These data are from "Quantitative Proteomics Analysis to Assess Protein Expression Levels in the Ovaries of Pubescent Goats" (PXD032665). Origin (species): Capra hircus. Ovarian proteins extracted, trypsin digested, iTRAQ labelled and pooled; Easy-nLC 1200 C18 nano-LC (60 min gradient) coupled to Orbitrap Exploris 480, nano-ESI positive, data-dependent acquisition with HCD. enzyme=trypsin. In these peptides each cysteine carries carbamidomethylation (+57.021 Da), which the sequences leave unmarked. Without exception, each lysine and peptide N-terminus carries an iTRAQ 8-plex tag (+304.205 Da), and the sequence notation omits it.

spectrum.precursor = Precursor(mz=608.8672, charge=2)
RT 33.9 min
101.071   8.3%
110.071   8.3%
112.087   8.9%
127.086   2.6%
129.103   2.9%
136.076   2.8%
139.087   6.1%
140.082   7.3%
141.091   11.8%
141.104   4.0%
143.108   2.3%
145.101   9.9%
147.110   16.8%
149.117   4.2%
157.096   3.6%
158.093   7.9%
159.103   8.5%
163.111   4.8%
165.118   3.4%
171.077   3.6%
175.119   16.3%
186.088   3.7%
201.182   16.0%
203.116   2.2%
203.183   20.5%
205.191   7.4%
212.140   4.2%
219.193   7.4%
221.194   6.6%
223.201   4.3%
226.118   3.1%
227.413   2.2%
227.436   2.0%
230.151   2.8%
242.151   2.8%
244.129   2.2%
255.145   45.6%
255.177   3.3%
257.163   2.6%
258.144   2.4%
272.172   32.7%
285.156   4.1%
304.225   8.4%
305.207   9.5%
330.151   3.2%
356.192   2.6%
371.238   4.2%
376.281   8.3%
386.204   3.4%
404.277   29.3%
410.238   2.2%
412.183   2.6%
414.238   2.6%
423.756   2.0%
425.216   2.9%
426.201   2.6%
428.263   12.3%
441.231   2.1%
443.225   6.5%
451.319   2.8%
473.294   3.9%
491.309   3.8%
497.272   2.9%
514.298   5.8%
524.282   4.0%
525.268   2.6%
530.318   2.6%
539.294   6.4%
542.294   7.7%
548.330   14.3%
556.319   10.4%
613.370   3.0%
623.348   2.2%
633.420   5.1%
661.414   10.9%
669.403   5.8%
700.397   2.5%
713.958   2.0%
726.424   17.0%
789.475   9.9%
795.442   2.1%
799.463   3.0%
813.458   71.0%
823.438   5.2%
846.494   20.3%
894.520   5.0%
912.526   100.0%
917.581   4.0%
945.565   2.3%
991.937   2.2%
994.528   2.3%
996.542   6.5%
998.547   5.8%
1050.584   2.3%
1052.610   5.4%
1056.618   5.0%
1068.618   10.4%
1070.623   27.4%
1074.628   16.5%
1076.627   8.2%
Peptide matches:
- VSGLQGVPR | very strong, 99%
PTMs: only the fixed ones | Elemental formula: C46[13C]7H93N16[15N]O15 | Matched intensity: 43% | Neutral mass: 1215.720 Da | Order taken from the database: none
Ion assignments:
imm. Q: 101.071
imm. R-NH3: 112.087
y1-NH3: 158.093
y1: 175.119
y2-NH3: 255.145
internal-SGL: 258.144
y2: 272.172
internal-QGV: 285.156
internal-GLQG: 356.192
y3: 371.238
a1: 376.281
internal-SGLQ: 386.204
b1: 404.277
y4: 428.263
b2-H2O: 473.294
b2: 491.309
b3-H2O: 530.318
y5-NH3: 539.294
b3: 548.330
y5: 556.319
a4: 633.420
b4: 661.414
y6: 669.403
y7: 726.424
b5: 789.475
y8-H2O: 795.442
y8: 813.458
b6: 846.494
b7: 945.565